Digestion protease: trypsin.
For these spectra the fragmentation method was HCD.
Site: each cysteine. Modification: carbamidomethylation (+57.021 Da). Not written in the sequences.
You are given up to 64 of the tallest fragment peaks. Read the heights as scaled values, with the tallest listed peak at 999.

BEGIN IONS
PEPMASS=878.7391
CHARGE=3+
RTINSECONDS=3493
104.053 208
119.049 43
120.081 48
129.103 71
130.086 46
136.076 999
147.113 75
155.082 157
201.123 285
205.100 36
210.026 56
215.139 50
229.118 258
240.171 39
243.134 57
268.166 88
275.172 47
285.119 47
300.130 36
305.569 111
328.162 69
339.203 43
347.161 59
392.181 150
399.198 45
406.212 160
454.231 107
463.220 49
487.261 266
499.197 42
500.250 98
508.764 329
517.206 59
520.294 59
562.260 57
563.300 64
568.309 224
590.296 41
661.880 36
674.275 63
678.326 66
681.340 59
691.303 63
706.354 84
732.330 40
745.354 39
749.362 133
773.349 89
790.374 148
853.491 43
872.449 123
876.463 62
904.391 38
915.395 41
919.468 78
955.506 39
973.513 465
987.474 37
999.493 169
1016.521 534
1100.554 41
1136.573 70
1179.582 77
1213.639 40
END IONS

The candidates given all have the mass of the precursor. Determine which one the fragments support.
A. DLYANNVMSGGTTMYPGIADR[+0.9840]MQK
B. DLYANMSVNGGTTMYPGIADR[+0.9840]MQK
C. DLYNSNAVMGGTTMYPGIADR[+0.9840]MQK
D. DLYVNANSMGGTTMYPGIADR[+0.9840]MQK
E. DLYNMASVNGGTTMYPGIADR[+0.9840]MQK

A; DLYANNVMSGGTTMYPGIADR[+0.9840]MQK. Ion types: b and y; matched: 16 for A, 14 for B, 13 for C, 14 for D and 14 for E.

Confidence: high
Explained peaks: 147.113 = y1 +K, 275.172 = y2 +Q, 406.212 = y3 +M, 563.300 = y4 +R[+0.9840], 678.326 = y5 +D, 749.362 = y6 +A, 919.468 = y8 +GI, 1016.521 = y9 +P, 508.764 = y9^2+, 1179.582 = y10 +Y, 590.296 = y10^2+, 229.118 = b2 +DL, 392.181 = b3 +Y, 463.220 = b4 +A, 691.303 = b6 +NN, 790.374 = b7 +V, 129.103 = y1-18, 130.086 = y1-17, 732.330 = y6-17, 999.493 = y9-17, 500.250 = y9-17^2+, 674.275 = b6-17, 773.349 = b7-17, 904.391 = b8-17, 201.123 = a2, 155.082 = int PG, 268.166 = int PGI, 300.130 = int ANN, 328.162 = int NNV, 339.203 = int PGIA, 399.198 = int ANNV, 454.231 = int PGIAD, 104.053 = Imm-M, 136.076 = Imm-Y